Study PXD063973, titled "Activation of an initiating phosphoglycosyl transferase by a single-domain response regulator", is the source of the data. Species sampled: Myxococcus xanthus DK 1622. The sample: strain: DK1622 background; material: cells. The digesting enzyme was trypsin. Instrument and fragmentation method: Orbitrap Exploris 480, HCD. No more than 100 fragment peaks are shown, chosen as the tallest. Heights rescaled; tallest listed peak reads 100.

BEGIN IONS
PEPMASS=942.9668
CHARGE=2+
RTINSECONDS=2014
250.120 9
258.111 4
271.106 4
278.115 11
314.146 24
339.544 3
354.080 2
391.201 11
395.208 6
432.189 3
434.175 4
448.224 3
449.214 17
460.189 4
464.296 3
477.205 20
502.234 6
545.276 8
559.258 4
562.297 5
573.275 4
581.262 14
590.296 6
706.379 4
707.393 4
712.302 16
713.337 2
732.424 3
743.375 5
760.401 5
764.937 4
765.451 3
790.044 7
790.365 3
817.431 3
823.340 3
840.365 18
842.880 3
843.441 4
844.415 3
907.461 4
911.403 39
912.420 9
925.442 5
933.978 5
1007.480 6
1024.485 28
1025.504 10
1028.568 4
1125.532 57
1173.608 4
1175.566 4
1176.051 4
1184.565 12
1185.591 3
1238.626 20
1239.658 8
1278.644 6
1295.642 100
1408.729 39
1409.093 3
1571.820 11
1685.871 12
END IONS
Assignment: AQNYLGLTLAQMGEYGR
Probability correct: 99%
Other candidates: none
PTMs: none; Elemental formula: C82H129N23O26S; Calculated monoisotopic mass: 1883.9200 Da; Intensity explained: 74%; Source protein: TPR domain protein (MXAN_4627, Q1D3I0); Species: Myxococcus xanthus; Observed mass: 1883.919 Da; Order not shown by the fragments: Q2-N3, G13-E14, Y15-R17
Fragment assignments: 250.120 int NY-CO; 278.115 int NY; 314.146 b3; 395.208 y3; 449.214 a4; 460.189 b4-NH3; 477.205 b4; 562.297 a5; 573.275 b5-NH3; 581.262 y5; 590.296 b5; 712.302 y6; 743.375 b7-NH3; 760.401 b7; 823.340 y7-NH3; 840.365 y7; 843.441 b8-H2O; 844.415 b8-NH3; 907.461 y16++; 911.403 y8; 933.978 p-H2O++; 1007.480 y9-NH3; 1024.485 y9; 1125.532 y10; 1173.608 b11; 1238.626 y11; 1295.642 y12; 1408.729 y13; 1571.820 y14